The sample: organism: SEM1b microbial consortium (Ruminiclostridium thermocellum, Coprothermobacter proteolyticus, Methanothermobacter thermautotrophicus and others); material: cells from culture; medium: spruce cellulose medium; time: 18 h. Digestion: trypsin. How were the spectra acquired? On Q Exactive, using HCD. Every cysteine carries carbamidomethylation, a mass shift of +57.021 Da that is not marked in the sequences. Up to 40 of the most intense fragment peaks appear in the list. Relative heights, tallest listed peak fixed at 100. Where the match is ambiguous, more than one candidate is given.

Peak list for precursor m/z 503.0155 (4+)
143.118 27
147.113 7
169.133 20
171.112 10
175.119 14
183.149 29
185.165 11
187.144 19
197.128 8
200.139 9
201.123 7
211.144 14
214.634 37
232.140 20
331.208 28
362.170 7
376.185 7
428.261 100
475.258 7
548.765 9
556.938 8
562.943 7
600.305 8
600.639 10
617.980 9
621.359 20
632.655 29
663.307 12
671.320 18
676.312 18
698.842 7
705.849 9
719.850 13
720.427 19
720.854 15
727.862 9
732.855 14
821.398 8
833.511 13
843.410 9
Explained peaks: y1 at 175.12, y2 at 232.14, y3 at 331.21, y4 at 428.26, y4²⁺ at 214.63, y16²⁺ at 843.41, b2 at 211.14, a2 at 183.15
Putative peptide: IPIQDVYSITGVGTVPVGR with a calcium ion in place of two protons (+37.947 Da) (unlocalised), uncertain